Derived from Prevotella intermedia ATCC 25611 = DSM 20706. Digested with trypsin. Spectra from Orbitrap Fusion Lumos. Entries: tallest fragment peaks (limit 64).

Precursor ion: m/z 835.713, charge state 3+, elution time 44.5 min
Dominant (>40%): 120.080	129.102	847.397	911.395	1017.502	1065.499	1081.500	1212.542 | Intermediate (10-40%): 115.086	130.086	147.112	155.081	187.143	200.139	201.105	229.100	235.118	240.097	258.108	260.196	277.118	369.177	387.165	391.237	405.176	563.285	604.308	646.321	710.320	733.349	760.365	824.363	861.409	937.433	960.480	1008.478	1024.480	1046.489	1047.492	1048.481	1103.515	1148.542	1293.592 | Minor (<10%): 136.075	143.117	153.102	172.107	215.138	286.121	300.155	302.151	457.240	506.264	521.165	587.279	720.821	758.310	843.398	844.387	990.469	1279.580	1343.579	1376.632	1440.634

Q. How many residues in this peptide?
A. 22 residues in total.

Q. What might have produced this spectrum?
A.
  AKEQFEQFGPMMGLSNM(+15.99)GDMIK (prob. 99%)

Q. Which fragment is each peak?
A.
120.080,imm(F)
129.102,y1-H2O
130.086,y1-NH3
147.112,y1
155.081,int GP
200.139,b2
201.105,int PM-CO
229.100,int PM
240.097,int EQ-H2O
258.108,int EQ
260.196,y2
277.118,int FE
286.121,int GPM
302.151,int FGP
387.165,int EQF-H2O
391.237,y3
405.176,int EQF
457.240,b4
506.264,y4
563.285,y5
587.279,b5-NH3
604.308,b5
646.321,y6-CH4SO
710.320,y6
720.821,y13 2+
733.349,b6
760.365,y7-CH4SO
824.363,y7
843.398,b7-H2O
844.387,b7-NH3
847.397,y8-CH4SO
861.409,b7
911.395,y8
960.480,y9-CH4SO
990.469,b8-H2O
1008.478,b8
1017.502,y10-CH4SO
1024.480,y9
1047.492,b9-H2O
1048.481,b9-NH3
1065.499,b9
1081.500,y10
1148.542,y11-CH4SO
1212.542,y11
1279.580,y12-CH4SO
1293.592,b11
1343.579,y12
1376.632,y13-CH4SO
1440.634,y13

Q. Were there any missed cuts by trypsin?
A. Yes, 1: after K2.